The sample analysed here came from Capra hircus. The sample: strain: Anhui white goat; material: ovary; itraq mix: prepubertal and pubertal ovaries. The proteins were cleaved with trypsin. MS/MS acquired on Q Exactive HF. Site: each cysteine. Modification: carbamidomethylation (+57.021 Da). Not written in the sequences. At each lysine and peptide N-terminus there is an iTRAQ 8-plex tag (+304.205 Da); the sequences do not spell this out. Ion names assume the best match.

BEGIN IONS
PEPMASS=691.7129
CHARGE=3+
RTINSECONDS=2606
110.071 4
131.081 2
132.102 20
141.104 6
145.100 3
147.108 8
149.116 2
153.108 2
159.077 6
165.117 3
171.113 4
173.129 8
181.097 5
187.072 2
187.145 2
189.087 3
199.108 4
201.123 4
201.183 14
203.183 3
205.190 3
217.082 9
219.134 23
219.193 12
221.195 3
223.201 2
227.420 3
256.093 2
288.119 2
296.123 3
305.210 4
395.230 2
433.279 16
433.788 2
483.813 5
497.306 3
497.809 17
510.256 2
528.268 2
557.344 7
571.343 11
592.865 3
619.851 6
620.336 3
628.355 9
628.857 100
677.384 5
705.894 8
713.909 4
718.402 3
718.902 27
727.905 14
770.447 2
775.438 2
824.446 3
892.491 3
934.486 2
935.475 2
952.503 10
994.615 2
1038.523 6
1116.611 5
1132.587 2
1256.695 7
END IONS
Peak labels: y1 at 132.102 | y2 at 219.134 | b3 at 994.615 | b3²⁺ at 497.809 | b4²⁺ at 571.343 | b5 at 1256.695 | b5²⁺ at 628.857 | b6²⁺ at 677.384 | b7²⁺ at 727.905 | b10²⁺ at 892.491 | y2-H2O at 201.123 | b5-H2O²⁺ at 619.851 | b5-NH3²⁺ at 620.336 | b7-H2O²⁺ at 718.902 | b8-H2O²⁺ at 775.438 | int. AS-CO at 131.081 | int. AS at 159.077 | int. PT-CO at 171.113 | int. PT-H2O at 181.097 | int. DA at 187.072 | int. TD-CO at 189.087 | int. PT at 199.108 | int. TD at 217.082 | int. TDA at 288.119 | int. PTITD at 528.268 | int. KEFD at 824.446 | intact tag at 305.210
Call: QKEFDPTITDASL
Confidence: very high
Alternative assignments: none
Modifications: only the fixed ones; Elemental formula: C78[13C]14H149N21[15N]2O30; Monoisotopic mass: 2072.1251 Da; Error: -4.0 ppm; Share of listed intensity explained: 63%; Bond coverage: 8 of 12; Measured neutral mass: 2072.117 Da